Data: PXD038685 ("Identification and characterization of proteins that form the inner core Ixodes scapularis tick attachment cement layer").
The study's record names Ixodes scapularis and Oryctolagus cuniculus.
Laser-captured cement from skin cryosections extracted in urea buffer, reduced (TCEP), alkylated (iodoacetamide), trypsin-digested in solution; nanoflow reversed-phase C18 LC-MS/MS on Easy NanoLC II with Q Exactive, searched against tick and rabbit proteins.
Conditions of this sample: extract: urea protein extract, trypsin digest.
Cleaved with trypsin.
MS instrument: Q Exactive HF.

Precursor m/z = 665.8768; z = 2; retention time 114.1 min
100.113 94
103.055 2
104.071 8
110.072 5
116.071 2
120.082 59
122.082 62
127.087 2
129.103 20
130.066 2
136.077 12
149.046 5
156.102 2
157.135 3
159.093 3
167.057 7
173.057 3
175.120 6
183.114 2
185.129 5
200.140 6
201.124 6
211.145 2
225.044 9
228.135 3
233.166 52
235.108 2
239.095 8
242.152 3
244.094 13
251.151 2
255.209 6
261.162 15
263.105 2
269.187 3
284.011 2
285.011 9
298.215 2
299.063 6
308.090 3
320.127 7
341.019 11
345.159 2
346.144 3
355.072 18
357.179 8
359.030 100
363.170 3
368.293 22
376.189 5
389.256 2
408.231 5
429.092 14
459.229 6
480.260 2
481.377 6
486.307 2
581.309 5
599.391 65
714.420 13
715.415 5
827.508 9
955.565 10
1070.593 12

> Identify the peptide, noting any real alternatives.
LFDGALDPLTRL 99%

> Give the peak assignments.
120.082 [immonium F] | 233.166 [a(2)] | 242.152 [int GAL] | 244.094 [int DGA] | 261.162 [b(2)] | 320.127 [int FDG] | 357.179 [int DGAL] | 376.189 [b(3)] | 389.256 [y(3)] | 599.391 [y(5)] | 714.420 [y(6)] | 827.508 [y(7)] | 955.565 [y(9)] | 1070.593 [y(10)]

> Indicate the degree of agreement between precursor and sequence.
Theoretical m/z 665.8719; mass error +7.4 ppm.